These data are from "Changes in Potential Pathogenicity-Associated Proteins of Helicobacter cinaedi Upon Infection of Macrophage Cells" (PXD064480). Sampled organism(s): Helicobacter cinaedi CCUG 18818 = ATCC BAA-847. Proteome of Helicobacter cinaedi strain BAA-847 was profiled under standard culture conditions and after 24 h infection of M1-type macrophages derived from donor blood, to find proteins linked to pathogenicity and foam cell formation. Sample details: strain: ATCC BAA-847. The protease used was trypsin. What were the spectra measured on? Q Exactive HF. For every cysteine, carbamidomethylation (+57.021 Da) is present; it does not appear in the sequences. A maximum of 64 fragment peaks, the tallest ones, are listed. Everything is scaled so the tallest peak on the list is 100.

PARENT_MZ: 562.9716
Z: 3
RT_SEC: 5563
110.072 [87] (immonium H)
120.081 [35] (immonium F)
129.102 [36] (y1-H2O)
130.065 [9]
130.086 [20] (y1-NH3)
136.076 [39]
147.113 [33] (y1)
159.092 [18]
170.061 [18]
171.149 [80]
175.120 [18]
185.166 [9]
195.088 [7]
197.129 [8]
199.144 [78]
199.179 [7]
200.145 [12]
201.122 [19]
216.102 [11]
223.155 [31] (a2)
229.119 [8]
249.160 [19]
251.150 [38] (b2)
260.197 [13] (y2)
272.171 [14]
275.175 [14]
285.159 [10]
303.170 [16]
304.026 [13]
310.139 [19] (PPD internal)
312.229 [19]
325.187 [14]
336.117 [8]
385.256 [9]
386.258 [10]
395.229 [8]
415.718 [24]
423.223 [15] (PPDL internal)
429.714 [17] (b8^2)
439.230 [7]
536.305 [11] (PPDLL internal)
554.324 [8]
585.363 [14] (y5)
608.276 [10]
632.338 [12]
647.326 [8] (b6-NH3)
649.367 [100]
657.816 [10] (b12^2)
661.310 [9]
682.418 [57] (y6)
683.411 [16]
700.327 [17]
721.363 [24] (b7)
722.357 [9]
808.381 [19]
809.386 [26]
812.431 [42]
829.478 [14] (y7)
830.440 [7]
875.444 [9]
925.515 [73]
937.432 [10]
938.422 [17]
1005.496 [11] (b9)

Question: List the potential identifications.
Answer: {"HLANLDGHFPPDLLK": "99%"}